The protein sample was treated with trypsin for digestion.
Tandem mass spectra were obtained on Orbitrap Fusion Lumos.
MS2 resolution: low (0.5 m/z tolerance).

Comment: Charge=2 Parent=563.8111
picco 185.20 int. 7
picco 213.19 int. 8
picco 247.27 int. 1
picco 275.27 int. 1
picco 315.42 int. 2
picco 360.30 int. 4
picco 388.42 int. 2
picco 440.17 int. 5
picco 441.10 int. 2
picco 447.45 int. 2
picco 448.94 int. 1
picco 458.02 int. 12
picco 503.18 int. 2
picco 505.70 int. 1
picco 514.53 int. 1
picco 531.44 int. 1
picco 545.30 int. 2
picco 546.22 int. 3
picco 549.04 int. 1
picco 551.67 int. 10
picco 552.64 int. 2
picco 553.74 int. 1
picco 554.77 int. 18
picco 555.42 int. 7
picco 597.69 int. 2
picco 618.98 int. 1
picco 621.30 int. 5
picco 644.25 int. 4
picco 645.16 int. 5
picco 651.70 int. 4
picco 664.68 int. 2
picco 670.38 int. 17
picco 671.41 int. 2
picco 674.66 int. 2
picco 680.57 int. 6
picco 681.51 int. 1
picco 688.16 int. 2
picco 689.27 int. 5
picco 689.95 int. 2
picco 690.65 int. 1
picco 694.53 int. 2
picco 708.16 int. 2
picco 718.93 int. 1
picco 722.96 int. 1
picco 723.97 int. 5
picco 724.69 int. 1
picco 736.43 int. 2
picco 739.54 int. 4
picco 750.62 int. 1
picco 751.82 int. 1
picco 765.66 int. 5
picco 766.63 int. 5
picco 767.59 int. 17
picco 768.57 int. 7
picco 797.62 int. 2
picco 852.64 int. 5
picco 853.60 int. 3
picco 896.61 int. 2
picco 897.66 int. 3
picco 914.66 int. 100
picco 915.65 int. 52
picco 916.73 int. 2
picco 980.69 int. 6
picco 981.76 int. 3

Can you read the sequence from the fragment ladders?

A neutral mass of 1125.608 Da follows from the precursor at m/z 563.8111 with charge 2+.

y series | from C-terminus | start H2O + H+ (19.018):
y? 551.67: +532.65 = residues not identified by this step
y? 680.57: +128.90 = E
y? 767.59: +87.02 = S
y? 914.66: +147.07 = F
Remaining mass between the last y ion and MH+: 211.95 = possibly D + P, or L/I + V (order not shown)

b series, read from the N-terminus, beginning at a proton (1.007):
b2 213.19: +212.18 = possibly D + P, or L/I + V (order not shown)
b3 360.30: +147.11 = F
b4 447.45: +87.15 = S
b6 739.54: +292.09 = possibly E + Y (order not shown)
b7 852.64: +113.10 = L/I
b8 980.69: +128.05 = K/Q
Whole peptide (MH+, less water) minus the last b ion: 127.91 = K/Q

Across the two ladders, b 739.54 to the complement of y 551.67: 163.59 = Y

These singly charged ions give only part of the sequence: (212.18 Da)FSEYL(K/Q)(K/Q). Any L could be I.

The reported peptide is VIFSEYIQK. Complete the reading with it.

- VI: calculated 212.152, observed 212.18
Peptide mass: 1125.607 Da (calculated).

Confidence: near certain, 99%
Marked peaks: b2 213.19; b3 360.30; b4 447.45; y7^2 458.02; y4 551.67; y4 iso1 552.64; precursor-H2O^2 554.77; y5 680.57; y5 iso1 681.51; b6 739.54; y6 767.59; y6 iso1 768.57; b7 852.64; b7 iso1 853.60; y7-H2O 896.61; y7-NH3 897.66; y7 914.66; y7 iso1 915.65; b8 980.69; b8 iso1 981.76